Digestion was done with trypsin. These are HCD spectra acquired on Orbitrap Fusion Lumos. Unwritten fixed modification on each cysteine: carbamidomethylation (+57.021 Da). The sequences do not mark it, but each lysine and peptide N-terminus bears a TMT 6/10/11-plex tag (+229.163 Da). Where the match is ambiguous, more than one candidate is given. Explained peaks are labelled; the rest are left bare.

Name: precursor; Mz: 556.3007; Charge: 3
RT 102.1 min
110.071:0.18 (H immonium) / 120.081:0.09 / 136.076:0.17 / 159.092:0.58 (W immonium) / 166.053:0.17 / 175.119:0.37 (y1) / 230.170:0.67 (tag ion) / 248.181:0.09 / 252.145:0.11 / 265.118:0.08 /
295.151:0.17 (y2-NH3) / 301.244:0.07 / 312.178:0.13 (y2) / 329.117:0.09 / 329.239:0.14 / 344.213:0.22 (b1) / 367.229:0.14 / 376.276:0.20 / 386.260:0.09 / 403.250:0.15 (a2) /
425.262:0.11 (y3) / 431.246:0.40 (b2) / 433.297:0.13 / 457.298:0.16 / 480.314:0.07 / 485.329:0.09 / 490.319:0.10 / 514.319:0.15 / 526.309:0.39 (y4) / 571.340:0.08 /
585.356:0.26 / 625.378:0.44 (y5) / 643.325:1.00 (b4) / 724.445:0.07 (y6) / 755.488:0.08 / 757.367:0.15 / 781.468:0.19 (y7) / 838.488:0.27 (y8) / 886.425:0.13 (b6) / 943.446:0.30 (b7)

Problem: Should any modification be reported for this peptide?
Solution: No, nothing to report.

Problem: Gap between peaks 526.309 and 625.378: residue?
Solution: It works out to 99.069, which fits valine (V) (residue mass 99.068).

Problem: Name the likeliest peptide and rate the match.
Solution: NSPDWGGVVTLHR
Reliability: confident
Other contenders: none close

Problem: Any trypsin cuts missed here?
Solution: There are none.